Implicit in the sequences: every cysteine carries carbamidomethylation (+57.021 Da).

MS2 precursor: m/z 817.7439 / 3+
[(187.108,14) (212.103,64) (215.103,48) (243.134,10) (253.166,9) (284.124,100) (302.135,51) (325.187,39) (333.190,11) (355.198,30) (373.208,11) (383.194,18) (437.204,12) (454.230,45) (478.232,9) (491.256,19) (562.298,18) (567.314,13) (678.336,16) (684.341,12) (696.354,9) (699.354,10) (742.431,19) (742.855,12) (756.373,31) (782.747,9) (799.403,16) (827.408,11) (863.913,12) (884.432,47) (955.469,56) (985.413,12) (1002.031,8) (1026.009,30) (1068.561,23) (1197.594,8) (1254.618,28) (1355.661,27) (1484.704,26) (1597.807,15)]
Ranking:
1. VDSVPNLEIETGEIAGAGHASATGR [0.99]
Modifications: none; Formula: C102H167N31O39; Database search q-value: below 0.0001; Protein: Fe-S cluster assembly protein SufD (sufD, A0ABY6I6X3); Position in protein: 313-337; Organism: Streptomyces peucetius
Marked peaks: 333.190 y3 | 491.256 y5 | 562.298 y6 | 699.354 y7 | 756.373 y8 | 827.408 y9 | 884.432 y10 | 955.469 y11 | 478.232 y11++ | 1068.561 y12 | 1355.661 y15 | 678.336 y15++ | 1484.704 y16 | 742.855 y16++ | 1597.807 y17 | 799.403 y17++ | 863.913 y18++ | 1026.009 y21++ | 215.103 b2 | 302.135 b3 | 1197.594 b11 | 1254.618 b12 | 284.124 b3-H2O | 383.194 b4-H2O | 187.108 a2 | 212.103 internal PN | 243.134 internal LE | 325.187 internal PNL | 454.230 internal PNLE | 567.314 internal PNLEI | 696.354 internal PNLEIE

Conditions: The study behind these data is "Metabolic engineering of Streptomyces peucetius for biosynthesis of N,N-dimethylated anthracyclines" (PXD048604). The origin of the sample is Streptomyces peucetius subsp. caesius. The digesting enzyme was trypsin. Instrument: Q Exactive HF (fragmentation by HCD).